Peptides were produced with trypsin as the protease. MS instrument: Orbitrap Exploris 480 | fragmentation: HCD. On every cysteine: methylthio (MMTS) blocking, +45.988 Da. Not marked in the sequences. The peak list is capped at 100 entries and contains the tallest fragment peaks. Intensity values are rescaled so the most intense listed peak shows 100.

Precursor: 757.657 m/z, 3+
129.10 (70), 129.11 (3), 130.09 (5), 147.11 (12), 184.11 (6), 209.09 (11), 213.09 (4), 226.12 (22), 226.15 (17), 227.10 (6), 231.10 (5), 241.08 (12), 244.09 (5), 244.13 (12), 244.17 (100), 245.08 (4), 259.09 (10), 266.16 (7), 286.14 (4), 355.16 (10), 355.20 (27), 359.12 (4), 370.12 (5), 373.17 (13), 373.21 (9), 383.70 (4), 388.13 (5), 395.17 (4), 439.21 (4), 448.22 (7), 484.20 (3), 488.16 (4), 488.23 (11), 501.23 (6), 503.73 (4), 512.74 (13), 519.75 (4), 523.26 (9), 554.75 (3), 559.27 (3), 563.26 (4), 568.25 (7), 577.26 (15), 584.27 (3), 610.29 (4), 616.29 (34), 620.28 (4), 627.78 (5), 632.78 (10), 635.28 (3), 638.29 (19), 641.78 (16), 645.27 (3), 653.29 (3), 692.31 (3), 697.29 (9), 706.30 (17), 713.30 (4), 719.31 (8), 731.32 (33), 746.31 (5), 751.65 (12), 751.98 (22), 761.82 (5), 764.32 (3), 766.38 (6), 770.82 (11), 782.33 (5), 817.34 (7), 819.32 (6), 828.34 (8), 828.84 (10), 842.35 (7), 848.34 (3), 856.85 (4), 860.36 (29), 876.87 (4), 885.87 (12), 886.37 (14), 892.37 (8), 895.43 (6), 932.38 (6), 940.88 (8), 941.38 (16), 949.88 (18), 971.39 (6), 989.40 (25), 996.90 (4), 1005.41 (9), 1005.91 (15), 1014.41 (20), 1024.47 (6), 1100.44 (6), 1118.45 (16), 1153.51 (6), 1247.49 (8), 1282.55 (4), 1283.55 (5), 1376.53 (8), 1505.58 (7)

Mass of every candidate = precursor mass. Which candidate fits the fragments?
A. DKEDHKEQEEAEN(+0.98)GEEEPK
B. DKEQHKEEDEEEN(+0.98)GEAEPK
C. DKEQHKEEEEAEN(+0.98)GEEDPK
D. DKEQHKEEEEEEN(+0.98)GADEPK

DKEQHKEEEEEEN(+0.98)GADEPK, listed as D.

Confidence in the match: 0.99
Marked peaks: 129.10: y_1-18, 130.09: y_1-17, 147.11: y_1, 226.12: b_2-18, 226.15: y_2-18, 227.10: b_2-17, 231.10: internal-EE-28, 241.08: internal-EE-18, 244.09: internal-N(+0.98)GA, 244.13: b_2, 244.17: y_2, 245.08: internal-EN(+0.98), 259.09: internal-EE, 266.16: internal-HK, 355.16: b_3-18, 355.20: y_3-18, 359.12: internal-N(+0.98)GAD, 370.12: internal-EEE-18, 373.17: b_3, 373.21: y_3, 383.70: b_6^2, 388.13: internal-EEE, 395.17: internal-EQH, 439.21: b_7-18^2, 448.22: b_7^2, 484.20: b_4-17, 488.23: y_4, 501.23: b_4, 503.73: b_8-18^2, 512.74: b_8^2, 523.26: internal-KEQH, 559.27: y_5, 568.25: b_9-18^2, 577.26: b_9^2, 610.29: a_5, 616.29: y_6, 620.28: b_5-18, 632.78: b_10-18^2, 638.29: b_5, 641.78: b_10^2, 697.29: b_11-18^2, 706.30: b_11^2, 713.30: y_7-18, 719.31: y_18^3, 731.32: y_7, 751.65: precursor-18^3, 751.98: precursor-17^3, 761.82: b_12-18^2, 766.38: b_6, 770.82: b_12^2, 817.34: y_14^2, 819.32: b_13-18^2, 828.34: b_13^2, 828.84: b_13^2 iso1, 842.35: y_8-18, 848.34: b_14-17^2, 856.85: b_14^2, 860.36: y_8, 876.87: y_15-18^2, 885.87: y_15^2, 886.37: y_15^2 iso1, 892.37: b_15^2, 895.43: b_7, 940.88: b_16-18^2, 941.38: b_16-18^2 iso1, 949.88: b_16^2, 971.39: y_9-18, 989.40: y_9, 1005.91: y_17-17^2, 1014.41: b_17^2, 1024.47: b_8, 1100.44: y_10-18, 1118.45: y_10, 1153.51: b_9, 1247.49: y_11, 1282.55: b_10, 1376.53: y_12, 1505.58: y_13